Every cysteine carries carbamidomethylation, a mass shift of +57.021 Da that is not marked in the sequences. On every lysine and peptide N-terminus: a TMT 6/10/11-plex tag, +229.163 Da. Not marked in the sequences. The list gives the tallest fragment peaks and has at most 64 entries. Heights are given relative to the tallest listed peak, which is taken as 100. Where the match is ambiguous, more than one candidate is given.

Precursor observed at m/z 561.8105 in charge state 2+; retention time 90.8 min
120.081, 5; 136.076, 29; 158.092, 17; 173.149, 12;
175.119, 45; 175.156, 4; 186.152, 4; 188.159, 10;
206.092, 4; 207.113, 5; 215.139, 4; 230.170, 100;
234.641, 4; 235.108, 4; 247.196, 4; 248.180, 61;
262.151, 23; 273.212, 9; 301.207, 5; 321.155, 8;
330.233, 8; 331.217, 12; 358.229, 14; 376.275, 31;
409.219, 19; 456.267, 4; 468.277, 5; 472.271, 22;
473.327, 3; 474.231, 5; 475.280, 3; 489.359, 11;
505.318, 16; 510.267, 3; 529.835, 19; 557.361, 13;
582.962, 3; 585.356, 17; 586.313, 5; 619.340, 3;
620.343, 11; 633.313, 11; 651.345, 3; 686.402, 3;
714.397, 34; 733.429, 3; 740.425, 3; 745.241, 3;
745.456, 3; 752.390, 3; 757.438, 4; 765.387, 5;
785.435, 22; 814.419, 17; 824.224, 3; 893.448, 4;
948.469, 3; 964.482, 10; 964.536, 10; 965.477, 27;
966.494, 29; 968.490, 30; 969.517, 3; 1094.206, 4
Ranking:
- QNLEAYR, probability 99%
Calculated mass: 1121.6032 Da
Mass error: +2.9 ppm
Matched intensity: 44%
Protein: Peregrin (BRPF1, P55201)
Position in protein: 680-686
Stretches of unproven order: none
Peak assignments:
Imm-Y: 136.08
y1-NH3: 158.09
y1: 175.12
cleaved tag: 230.17
y2-NH3: 321.16
a1: 330.23
b1: 358.23
y3: 409.22
b2: 472.27
a3: 557.36
b3: 585.36
y5: 651.35
a4: 686.40
b4: 714.40
a5: 757.44
y6: 765.39
b5: 785.44

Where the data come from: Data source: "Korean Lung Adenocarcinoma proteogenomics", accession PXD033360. The specimen is from Homo sapiens. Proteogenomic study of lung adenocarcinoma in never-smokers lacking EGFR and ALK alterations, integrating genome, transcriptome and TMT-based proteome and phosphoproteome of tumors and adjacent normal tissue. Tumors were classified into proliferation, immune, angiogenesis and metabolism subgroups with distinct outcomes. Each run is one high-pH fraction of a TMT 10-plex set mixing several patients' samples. Conditions of this sample: material: lung tissue; clinical group: never-smoker lung adenocarcinoma without EGFR or ALK alteration; extract: tryptic peptides, high-pH reversed-phase fraction, global proteome; fraction: 3. The digesting enzyme was trypsin. How were the spectra acquired? On Q Exactive, using HCD.